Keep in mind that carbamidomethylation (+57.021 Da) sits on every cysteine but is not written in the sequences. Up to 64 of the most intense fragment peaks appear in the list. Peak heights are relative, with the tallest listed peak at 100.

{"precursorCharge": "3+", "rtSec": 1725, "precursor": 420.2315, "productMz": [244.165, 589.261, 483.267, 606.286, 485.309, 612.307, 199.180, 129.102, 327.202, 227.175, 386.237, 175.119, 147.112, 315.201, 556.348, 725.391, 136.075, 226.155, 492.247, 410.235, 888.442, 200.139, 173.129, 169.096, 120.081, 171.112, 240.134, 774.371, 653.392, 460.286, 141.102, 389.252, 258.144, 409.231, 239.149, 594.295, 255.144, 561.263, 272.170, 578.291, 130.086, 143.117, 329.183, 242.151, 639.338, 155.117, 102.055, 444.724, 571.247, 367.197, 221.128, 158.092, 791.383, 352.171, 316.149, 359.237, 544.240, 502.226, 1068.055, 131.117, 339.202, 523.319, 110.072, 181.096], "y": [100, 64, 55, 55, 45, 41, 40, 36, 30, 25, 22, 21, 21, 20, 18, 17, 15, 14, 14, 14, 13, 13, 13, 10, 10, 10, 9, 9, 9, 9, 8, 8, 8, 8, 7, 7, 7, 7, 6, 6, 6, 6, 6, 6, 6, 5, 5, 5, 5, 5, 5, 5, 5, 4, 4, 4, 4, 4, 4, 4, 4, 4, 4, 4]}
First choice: KEYANPAVAAPK
Confidence: 0.99
Close rivals: -
Modifications: none
Molecular formula: C57H91N15O17
Mass error: +0.7 ppm
Bonds covered: 9 of 11
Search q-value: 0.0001
Neutral mass: 1257.673 Da
Order not fixed by the main ion series: K1-E2, Y3-A4
Matched peaks:
147.11: y1
244.17: y2
315.20: y3
386.24: y4
485.31: y5
556.35: y6
653.39: y7
327.20: y7++
258.14: b2
492.25: b4
606.29: b5
352.17: b6++
774.37: b7
129.10: y1-H2O
130.09: y1-NH3
226.16: y2-H2O
240.13: b2-H2O
589.26: b5-NH3
578.29: a5
141.10: int. PA-CO
143.12: int. AV-CO
169.10: int. PA
171.11: int. AV
242.15: int. AVA
339.20: int. PAVA
410.24: int. PAVAA
102.06: E immonium
136.08: Y immonium

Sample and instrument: The sample was prepared from Marchantia polymorpha. Conditions of this sample: run type: fraction series; material: thallus with rhizoids; pooled conditions: Tak-1, Tak-2, Mpfer-1, Mpmri-1; extract: strong cation exchange fractionation; fraction: SCX fraction 7. The digestion used trypsin. Acquired on Q Exactive Plus with HCD.